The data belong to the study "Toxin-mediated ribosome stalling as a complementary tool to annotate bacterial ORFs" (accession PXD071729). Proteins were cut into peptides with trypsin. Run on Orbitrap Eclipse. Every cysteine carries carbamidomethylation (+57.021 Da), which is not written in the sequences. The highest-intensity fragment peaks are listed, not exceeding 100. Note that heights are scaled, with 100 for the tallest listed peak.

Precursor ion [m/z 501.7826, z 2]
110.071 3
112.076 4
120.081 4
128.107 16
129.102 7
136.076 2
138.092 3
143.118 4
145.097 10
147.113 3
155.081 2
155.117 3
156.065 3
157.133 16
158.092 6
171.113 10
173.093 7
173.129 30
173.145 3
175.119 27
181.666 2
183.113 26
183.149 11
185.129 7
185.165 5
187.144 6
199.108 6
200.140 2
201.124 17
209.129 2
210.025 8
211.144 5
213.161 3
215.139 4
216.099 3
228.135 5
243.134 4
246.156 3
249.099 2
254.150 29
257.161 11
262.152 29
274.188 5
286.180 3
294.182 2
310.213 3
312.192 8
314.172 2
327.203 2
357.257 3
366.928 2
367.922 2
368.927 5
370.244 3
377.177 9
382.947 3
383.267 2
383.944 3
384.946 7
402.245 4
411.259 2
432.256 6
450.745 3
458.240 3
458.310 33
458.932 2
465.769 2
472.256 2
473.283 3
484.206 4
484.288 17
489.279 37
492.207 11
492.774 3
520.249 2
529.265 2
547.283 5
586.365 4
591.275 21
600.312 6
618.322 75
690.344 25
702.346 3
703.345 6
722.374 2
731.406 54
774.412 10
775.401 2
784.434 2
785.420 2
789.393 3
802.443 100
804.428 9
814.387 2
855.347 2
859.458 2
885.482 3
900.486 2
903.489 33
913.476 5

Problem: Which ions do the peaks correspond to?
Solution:
y1+: 175.119
y2+: 274.188
y3+: 402.245
y4+: 489.279
y5+: 618.322
y6+: 731.406
y7+: 802.443
y8+: 903.489
b2+: 201.124
y1-NH3+: 158.092
y2-NH3+: 257.161
y4-NH3+: 472.256
y5-H2O+: 600.312
y7-H2O+: 784.434
y7-NH3+: 785.420
y8-H2O+: 885.482
b2-H2O+: 183.113
b3-H2O+: 254.150
a2+: 173.129
precursor-H2O++: 492.774
internal TA-CO: 145.097
internal TA-H2O: 155.081
internal AL-CO: 157.133
internal TA: 173.093
internal AL: 185.129
internal QV-CO: 200.140
internal LE-CO: 215.139
internal SQ: 216.099
internal QV: 228.135
internal LE: 243.134
internal ALE: 314.172

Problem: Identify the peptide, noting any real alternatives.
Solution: VTALESQVR
Reliability: almost certain, 99%
Other contenders: none

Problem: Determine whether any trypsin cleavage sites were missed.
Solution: None present.

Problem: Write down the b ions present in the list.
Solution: b2.